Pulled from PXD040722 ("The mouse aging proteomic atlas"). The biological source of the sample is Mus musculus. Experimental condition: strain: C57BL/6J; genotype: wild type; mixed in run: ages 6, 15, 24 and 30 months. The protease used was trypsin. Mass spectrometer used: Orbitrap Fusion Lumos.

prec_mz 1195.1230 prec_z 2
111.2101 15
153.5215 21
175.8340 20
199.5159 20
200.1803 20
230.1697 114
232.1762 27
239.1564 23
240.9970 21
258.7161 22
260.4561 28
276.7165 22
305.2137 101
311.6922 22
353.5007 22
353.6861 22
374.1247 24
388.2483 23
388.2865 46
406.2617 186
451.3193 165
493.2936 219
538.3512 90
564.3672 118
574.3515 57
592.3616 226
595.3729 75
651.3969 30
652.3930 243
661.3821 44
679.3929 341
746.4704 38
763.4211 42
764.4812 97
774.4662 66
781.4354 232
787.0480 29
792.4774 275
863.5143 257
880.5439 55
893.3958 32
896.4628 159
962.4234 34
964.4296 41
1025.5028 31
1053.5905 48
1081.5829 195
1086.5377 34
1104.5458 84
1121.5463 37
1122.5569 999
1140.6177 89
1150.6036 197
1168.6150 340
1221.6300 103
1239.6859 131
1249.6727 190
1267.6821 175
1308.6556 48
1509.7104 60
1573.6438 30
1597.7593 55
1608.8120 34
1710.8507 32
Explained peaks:
m/z 451.32: y1+
m/z 538.35: y2+
m/z 595.37: y3+
m/z 652.39: y4+
m/z 781.44: y5+
m/z 896.46: y6+
m/z 1025.50: y7+
m/z 1122.56: y8+
m/z 1221.63: y9+
m/z 1308.66: y10+
m/z 1597.76: y12+
m/z 1710.85: y13+
m/z 406.26: b1+
m/z 493.29: b2+
m/z 592.36: b3+
m/z 679.39: b4+
m/z 792.48: b5+
m/z 863.51: b6+
m/z 1081.58: b7+
m/z 1168.62: b8+
m/z 1267.68: b9+
m/z 1608.81: b12+
m/z 763.42: y5-H2O+
m/z 1104.55: y8-H2O+
m/z 1509.71: y11-NH3+
m/z 574.35: b3-H2O+
m/z 661.38: b4-H2O+
m/z 774.47: b5-H2O+
m/z 1150.60: b8-H2O+
m/z 1249.67: b9-H2O+
m/z 564.37: a3+
m/z 651.40: a4+
m/z 764.48: a5+
m/z 1053.59: a7+
m/z 1140.62: a8+
m/z 1239.69: a9+
m/z 305.21: tag ion
Ranked matches:
  [+304.2071]-TSVSLAW[+31.9898]SVPEDEGGSK[+304.2071] (90%)
Calculated mass: 2388.2306 Da; Error: +0.4 ppm; Intensity explained: 87%; Cleavages seen: 16 of 16; Protein: Titin (Ttn, A2ASS6); Order not fixed by the main ion series: none